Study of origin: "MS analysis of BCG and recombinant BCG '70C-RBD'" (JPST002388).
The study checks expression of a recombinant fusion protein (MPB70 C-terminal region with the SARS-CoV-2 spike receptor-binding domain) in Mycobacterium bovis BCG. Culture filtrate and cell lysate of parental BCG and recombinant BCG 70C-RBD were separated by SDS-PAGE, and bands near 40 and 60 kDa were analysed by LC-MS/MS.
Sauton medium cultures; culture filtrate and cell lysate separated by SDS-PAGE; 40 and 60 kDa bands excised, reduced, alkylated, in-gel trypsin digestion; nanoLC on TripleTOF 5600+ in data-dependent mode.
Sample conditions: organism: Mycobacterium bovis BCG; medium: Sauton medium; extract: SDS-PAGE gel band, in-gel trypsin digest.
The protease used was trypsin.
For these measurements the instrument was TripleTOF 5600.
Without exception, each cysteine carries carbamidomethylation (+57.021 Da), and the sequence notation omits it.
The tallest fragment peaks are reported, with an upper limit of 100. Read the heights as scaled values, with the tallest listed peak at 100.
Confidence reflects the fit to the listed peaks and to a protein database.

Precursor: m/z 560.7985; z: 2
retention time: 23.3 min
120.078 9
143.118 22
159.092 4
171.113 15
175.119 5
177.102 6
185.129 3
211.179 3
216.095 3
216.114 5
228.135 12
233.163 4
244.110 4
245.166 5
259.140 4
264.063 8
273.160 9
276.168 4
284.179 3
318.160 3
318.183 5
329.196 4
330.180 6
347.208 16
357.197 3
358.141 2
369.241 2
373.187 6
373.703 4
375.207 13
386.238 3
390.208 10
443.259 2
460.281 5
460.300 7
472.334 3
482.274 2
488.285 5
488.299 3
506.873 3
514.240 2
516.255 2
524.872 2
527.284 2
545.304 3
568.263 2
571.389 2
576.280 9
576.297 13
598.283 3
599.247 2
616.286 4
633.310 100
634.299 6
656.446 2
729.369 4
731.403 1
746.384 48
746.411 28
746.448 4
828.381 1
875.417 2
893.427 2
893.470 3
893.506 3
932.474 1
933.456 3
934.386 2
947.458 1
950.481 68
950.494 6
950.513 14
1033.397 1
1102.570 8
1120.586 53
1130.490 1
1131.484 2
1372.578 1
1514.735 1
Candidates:
1. GIGFLGWNTR	99%
Chemical formula: C52H77N15O13 | Calculated mass: 1119.5825 Da | Precursor error: -0.1 ppm | Explained intensity: 69% | Cleavages seen: 8 of 9 | Measured neutral mass: 1119.582 Da
Identified fragments: 175.119 y1 +R, 276.168 y2 +T, 390.208 y3 +N, 576.297 y4 +W, 633.310 y5 +G, 746.384 y6 +L, 373.703 y6 2+, 893.470 y7 +F, 950.481 y8 +G, 171.113 b2 +GI, 228.135 b3 +G, 375.207 b4 +F, 488.285 b5 +L, 545.304 b6 +G, 259.140 y2-NH3, 373.187 y3-NH3, 616.286 y5-NH3, 729.369 y6-NH3, 932.474 y8-H2O, 933.456 y8-NH3, 357.197 b4-H2O, 143.118 a2, 347.208 a4, 1120.586 prec, 216.114 GW-CO internal, 244.110 GW internal, 318.183 IGF internal, 120.078 imm. F, 159.092 imm. W